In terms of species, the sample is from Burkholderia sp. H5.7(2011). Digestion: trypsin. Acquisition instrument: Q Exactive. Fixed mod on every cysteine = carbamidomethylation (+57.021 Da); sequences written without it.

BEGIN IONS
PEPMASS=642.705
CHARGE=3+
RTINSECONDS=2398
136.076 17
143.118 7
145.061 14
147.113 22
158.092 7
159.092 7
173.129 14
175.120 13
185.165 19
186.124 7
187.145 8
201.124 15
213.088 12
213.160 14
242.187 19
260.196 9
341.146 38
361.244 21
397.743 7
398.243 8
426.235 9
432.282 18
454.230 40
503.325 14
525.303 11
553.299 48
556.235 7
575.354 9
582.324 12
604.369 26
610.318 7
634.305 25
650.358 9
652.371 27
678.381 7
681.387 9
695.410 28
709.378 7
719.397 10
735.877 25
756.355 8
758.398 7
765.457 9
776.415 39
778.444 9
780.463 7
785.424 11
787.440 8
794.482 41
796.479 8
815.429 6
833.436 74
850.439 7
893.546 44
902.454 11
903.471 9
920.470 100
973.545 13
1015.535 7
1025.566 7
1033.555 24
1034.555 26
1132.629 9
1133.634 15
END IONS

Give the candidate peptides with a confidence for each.
LKPDQLVVLSGGDTAATIK (confident)

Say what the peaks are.
* 145.061 = internal SG
* 147.113 = y1
* 173.129 = internal LS-CO
* 185.165 = internal LV-CO
* 201.124 = internal LS
* 213.088 = internal PD
* 213.160 = internal LV
* 242.187 = b2
* 260.196 = y2
* 341.146 = internal PDQ
* 361.244 = y3
* 397.743 = b7(2+)
* 432.282 = y4
* 454.230 = internal PDQL
* 503.325 = y5
* 553.299 = internal PDQLV
* 582.324 = b5
* 604.369 = y6
* 652.371 = internal PDQLVV
* 678.381 = b6-NH3
* 695.410 = b6
* 719.397 = y7
* 758.398 = y8-H2O
* 776.415 = y8
* 785.424 = y16-H2O(2+)
* 794.482 = b7
* 815.429 = y9-H2O
* 833.436 = y9
* 893.546 = b8
* 902.454 = y10-H2O
* 920.470 = y10
* 1015.535 = y11-H2O
* 1033.555 = y11
* 1034.555 = y11 iso1
* 1132.629 = y12

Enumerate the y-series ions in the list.
y1, y2, y3, y4, y5, y6, y7, y8, y9, y10, y11 and y12.

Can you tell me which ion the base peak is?
m/z 920.470 is identified as y10, representing the last 10 residues (SGGDTAATIK), charge 1+.